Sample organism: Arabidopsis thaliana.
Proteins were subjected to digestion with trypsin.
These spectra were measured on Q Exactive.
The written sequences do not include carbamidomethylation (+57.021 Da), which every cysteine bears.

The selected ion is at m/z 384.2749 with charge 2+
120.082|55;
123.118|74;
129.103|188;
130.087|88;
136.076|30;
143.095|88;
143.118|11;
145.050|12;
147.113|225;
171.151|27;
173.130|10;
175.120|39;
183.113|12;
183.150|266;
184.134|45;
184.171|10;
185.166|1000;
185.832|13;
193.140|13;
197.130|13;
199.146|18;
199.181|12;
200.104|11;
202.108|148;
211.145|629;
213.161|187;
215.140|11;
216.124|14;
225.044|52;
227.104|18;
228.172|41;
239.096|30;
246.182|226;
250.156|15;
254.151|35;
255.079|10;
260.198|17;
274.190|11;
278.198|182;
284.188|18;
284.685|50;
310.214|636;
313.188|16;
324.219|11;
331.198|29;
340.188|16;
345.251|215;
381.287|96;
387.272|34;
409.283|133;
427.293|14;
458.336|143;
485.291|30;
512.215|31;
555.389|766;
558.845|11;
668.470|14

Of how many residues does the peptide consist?
Its length is 7 residues.

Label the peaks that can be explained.
y1 +K (147.113), y2 +V (246.182), y3 +V (345.251), y4 +L (458.336), y5 +P (555.389), y5++ (278.198), y6 +I (668.470), b2 +VI (213.161), b3 +P (310.214), y1-H2O (129.103), y1-NH3 (130.087), y2-H2O (228.172), a2 (185.166), internal VV-CO (171.151), internal IP-CO (183.150), internal VV (199.146), internal IP (211.145), internal PLVV (409.283)

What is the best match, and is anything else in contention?
VIPLVVK [secure, 99%]

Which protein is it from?
TOG domain-containing protein (C24_LOCUS22139, A0A5S9Y454), residues 134 to 140 (other genes whose proteins hold it: 4).